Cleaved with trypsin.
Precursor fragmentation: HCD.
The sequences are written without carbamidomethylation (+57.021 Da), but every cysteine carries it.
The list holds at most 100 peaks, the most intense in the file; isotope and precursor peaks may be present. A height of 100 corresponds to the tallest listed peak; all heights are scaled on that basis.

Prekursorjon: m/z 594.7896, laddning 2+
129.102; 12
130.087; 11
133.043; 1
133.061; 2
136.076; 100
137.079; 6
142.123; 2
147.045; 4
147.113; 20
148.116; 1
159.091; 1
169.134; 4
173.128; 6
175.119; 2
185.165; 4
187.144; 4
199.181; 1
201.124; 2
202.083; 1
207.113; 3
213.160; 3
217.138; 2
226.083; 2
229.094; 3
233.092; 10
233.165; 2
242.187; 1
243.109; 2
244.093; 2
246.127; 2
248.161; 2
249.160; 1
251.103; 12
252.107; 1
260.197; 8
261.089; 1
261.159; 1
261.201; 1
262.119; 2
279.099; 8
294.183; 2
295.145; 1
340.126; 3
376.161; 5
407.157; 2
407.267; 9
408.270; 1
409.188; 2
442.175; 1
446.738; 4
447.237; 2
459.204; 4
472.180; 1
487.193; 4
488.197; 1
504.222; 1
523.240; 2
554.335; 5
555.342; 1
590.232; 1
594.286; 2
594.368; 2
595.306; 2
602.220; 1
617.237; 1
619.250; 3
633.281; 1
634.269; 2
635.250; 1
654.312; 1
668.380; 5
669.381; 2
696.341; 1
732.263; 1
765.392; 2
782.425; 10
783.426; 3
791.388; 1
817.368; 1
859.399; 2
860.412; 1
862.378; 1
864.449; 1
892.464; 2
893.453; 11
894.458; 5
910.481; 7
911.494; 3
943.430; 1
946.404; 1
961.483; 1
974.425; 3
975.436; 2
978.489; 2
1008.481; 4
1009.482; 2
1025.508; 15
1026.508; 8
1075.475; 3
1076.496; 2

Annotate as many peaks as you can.
129.10 = y1-H2O | 130.09 = y1-NH3 | 136.08 = imm Y | 137.08 = imm Y iso1 | 147.11 = y1 | 148.12 = y1 iso1 | 229.09 = int NN | 233.17 = int FL-CO | 242.19 = y2-H2O | 243.11 = int QN | 244.09 = int DQ | 251.10 = a2 | 252.11 = a2 iso1 | 260.20 = y2 | 261.09 = b2-H2O | 261.16 = int FL | 261.20 = y2 iso1 | 262.12 = int NF | 279.10 = b2 | 295.15 = int FF | 376.16 = int NNF | 407.16 = b3 | 407.27 = y3 | 408.27 = y3 iso1 | 409.19 = int NFF | 472.18 = int DQNN | 504.22 = int QNNF | 554.34 = y4 | 555.34 = y4 iso1 | 617.24 = b5-H2O | 635.25 = b5 | 668.38 = y5 | 669.38 = y5 iso1 | 765.39 = y6-NH3 | 782.43 = y6 | 783.43 = y6 iso1 | 893.45 = y7-NH3 | 894.46 = y7-NH3 iso1 | 910.48 = y7 | 1008.48 = y8-NH3 | 1009.48 = y8-NH3 iso1 | 1025.51 = y8 | 1026.51 = y8 iso1

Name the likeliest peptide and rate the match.
YDQNNFFLK
Certainty: 99%

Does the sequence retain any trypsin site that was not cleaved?
No, none.

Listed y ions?
y1, y2, y3, y4, y5, y6, y7 and y8.

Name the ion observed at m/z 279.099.
You are looking at b2 at m/z 279.099, which corresponds to the first 2 residues (YD), charge 1+.